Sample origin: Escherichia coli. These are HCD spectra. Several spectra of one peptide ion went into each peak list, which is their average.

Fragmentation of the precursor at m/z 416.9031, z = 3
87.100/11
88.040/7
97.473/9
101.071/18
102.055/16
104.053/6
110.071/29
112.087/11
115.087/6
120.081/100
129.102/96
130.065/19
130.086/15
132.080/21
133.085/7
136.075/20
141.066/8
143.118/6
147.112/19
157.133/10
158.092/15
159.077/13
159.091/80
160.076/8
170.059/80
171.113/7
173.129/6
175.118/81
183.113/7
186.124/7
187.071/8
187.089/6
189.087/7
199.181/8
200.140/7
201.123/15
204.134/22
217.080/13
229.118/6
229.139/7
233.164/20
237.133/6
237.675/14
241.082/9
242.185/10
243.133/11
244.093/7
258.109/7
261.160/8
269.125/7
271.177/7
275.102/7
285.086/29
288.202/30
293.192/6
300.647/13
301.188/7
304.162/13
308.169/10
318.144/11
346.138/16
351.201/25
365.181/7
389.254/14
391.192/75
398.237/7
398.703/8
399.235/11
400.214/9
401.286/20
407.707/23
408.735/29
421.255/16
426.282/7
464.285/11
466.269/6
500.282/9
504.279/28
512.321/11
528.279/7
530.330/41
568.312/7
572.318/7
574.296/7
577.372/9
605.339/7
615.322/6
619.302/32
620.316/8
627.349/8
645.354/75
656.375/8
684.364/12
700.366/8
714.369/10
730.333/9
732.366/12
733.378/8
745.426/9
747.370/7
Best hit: LKFIQDLSER - 99%
Modified residues: none
Share of listed intensity explained: 28%
From protein: Transcription-repair-coupling factor (mfd, P30958)
Location: 1119-1128
Organism: Escherichia coli
Ions assigned: 88.040 = imm(D), 101.071 = imm(Q), 102.055 = imm(E), 112.087 = imm(R-NH3), 120.081 = imm(F), 158.092 = y1-NH3, 175.118 = y1, 186.124 = b3-H2O 2+, 242.185 = b2, 304.162 = y2, 365.181 = y6-H2O 2+, 389.254 = b3, 391.192 = y3, 421.255 = b7-NH3 2+, 504.279 = y4, 568.312 = y9 2+, 619.302 = y5, 730.333 = y6-NH3, 745.426 = b6, 747.370 = y6